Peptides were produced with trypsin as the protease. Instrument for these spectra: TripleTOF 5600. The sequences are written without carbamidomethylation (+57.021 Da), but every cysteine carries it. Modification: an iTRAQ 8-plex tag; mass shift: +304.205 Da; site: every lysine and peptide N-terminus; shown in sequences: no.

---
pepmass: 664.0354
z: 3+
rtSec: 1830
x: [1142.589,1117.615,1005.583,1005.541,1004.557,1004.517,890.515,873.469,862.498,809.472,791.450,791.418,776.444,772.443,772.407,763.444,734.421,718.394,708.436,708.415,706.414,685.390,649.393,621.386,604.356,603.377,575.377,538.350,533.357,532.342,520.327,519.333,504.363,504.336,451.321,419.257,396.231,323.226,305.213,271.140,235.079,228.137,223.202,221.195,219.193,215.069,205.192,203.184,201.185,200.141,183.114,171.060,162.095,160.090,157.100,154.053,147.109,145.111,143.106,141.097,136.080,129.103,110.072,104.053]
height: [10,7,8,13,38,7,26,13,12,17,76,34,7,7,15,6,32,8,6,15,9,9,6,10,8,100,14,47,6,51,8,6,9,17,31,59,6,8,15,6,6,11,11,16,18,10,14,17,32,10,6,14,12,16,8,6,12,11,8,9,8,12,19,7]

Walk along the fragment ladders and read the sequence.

The precursor sits at m/z 664.0354 with charge 3+, so the neutral mass is 1989.084 Da.

y ladder, read from the C-terminal end, beginning with water plus a proton (19.018):
y1 451.321: +432.303 = K(+304.21)
y2 538.350: +87.029 = S
y3 685.390: +147.040 = M(+15.99)
y4 772.407: +87.017 = S
y5 873.469: +101.062 = T
Intact peptide (MH+) less the final y ion: 1116.62 = a gap, left open

In the b series, reading runs from the N-terminus and begins at a proton (1.007):
b1 419.257: +418.250 = N with the terminal +304.21
b2 532.342: +113.085 = L/I
b3 603.377: +71.035 = A
b4 734.421: +131.044 = M
b5 791.450: +57.029 = G
b6 890.515: +99.065 = V
b7 1004.557: +114.042 = N

Across the two ladders, b 1004.557 to the complement of y 873.469: 113.07 = L/I

For the matched peptide, NLAMGVNLTSM(ox)SK, the calculated mass is 1989.085 Da. The steps do not tell L from I, so the letters chosen there are not shown by the ladders.

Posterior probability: 99%
Peak annotations: Imm-M = 104.053, internal-NL-CO = 200.141, internal-NL = 228.137, internal-GVN = 271.140, cleaved tag = 305.213, b1 = 419.257, y1 = 451.321, b2 = 532.342, y2 = 538.350, a3 = 575.377, b3 = 603.377, y3-CH4SO = 621.386, y3 = 685.390, b4 = 734.421, a5 = 763.444, y4 = 772.407, b5 = 791.450, y5-CH4SO = 809.472, y5 = 873.469, b6 = 890.515, b7 = 1004.557